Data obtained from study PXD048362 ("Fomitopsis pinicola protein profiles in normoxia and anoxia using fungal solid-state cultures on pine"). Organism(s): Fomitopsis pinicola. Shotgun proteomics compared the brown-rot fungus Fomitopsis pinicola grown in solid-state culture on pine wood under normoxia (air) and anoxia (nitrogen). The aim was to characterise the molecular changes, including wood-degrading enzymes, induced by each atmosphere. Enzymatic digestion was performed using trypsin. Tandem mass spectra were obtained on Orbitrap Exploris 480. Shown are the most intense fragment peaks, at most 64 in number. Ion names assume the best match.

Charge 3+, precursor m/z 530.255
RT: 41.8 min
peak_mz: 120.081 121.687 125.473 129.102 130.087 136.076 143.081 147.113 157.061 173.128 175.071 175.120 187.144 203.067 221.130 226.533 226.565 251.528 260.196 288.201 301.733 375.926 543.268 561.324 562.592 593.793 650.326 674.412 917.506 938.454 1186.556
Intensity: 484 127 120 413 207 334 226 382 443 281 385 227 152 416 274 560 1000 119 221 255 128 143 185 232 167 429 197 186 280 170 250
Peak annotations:
  147.113 y1
  938.454 y7
  543.268 y8²⁺
  593.793 y9²⁺
  650.326 y10²⁺
  203.067 b2
  129.102 y1-H2O
  130.087 y1-NH3
  175.071 a2
  120.081 Imm-F
Likeliest peptide: SDSLTFEERETFK
Chance of being right: 99%
Molecular formula: C69H105N17O26 | Share of listed intensity explained: 36% | Bonds covered: 6 of 12 | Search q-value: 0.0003